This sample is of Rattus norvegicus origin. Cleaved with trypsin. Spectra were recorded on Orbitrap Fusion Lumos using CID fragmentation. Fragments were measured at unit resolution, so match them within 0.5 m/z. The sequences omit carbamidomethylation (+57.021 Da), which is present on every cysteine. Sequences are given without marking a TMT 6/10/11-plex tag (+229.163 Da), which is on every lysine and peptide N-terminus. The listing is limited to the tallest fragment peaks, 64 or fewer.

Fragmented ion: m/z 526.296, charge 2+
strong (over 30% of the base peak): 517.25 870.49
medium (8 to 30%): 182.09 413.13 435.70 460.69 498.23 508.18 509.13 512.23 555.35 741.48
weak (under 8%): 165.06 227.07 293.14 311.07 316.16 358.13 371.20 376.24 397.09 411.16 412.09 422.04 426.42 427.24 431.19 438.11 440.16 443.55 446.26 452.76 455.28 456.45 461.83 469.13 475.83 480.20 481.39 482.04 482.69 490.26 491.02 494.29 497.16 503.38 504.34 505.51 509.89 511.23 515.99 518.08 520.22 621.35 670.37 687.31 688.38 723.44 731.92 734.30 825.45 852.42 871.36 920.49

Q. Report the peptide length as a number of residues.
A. Residues: 7.

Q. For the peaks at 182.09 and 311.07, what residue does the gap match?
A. Taking the difference yields 128.98, in agreement with glutamate (E), residue mass 129.04.

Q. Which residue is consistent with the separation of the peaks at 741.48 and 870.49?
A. Gap 129.01: glutamate (E), residue mass 129.04.

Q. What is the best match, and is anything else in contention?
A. LLVDAEY (firm, 98%)

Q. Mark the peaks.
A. 182.09 y1, 311.07 y2, 497.16 y4, 456.45 b2, 555.35 b3, 670.37 b4, 741.48 b5, 870.49 b6, 293.14 y2-H2O, 723.44 b5-H2O, 852.42 b6-H2O, 517.25 parent-H2O++, 871.36 b6 M+1

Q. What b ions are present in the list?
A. b2, b3, b4, b5 and b6.

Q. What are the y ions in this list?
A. y1, y2 and y4.

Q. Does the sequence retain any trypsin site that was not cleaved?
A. No.

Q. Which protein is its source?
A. Hydroxyproline dehydrogenase (Prodh2, Q2V057), residues 235 to 241.